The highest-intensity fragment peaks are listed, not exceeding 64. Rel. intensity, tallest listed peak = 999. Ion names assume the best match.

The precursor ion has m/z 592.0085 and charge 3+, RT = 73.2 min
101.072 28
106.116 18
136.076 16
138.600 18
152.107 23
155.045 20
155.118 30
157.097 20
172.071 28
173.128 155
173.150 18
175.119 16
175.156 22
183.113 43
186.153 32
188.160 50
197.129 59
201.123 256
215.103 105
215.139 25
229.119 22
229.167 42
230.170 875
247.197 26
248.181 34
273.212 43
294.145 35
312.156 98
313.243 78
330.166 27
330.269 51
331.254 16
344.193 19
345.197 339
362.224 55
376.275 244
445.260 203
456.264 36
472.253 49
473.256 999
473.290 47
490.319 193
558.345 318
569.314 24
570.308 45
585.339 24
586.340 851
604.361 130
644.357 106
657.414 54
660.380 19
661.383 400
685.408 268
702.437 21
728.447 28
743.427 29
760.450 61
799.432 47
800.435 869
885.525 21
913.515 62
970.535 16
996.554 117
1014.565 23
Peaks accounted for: {"101.072": "immonium Q", "157.097": "internal-VG", "172.071": "internal-GN", "173.128": "internal-TV-CO", "183.113": "internal-TV-H2O", "197.129": "internal-LT-H2O", "201.123": "internal-TV", "215.103": "internal-VD", "215.139": "internal-LT", "229.119": "internal-DL", "230.170": "tag ion", "312.156": "internal-DLT-H2O", "330.166": "internal-DLT", "345.197": "b1", "376.275": "y1", "445.260": "a2", "473.256": "b2", "473.290": "y2-NH3", "490.319": "y2", "558.345": "a3", "569.314": "b3-NH3", "586.340": "b3", "604.361": "y3", "644.357": "y4-NH3", "657.414": "a4", "661.383": "y4", "685.408": "b4", "743.427": "y5-NH3", "760.450": "y5", "800.435": "b5", "885.525": "a6", "913.515": "b6", "996.554": "b7-H2O", "1014.565": "b7"}
Candidate peptides: {"[+229.1629]-DQIVDLTVGNNK[+229.1629]": "firm"}
Modified residues: a TMT 6/10/11-plex tag on the N-terminus and a TMT 6/10/11-plex tag on K12
Formula: C71[13C]8H134N18[15N]2O25
Precursor error: -0.1 ppm
Bonds covered: 11 of 11
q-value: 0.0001
Source protein: Keratin, type I cytoskeletal 9 (KRT9, P35527)
Residues: 213-224
Protein's organism: Homo sapiens

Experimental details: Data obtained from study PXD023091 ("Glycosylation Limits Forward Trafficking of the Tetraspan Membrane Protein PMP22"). The origin of the sample is Homo sapiens. The sample: strain: HEK293; material: cell lysate; treatment: anti-myc co-immunoprecipitation (PMP22 bait); extract: anti-myc immunoprecipitate; method: TMT 6-plex, MudPIT LC-MS/MS. Protein digestion was performed with trypsin. MS2 fragmentation method: HCD.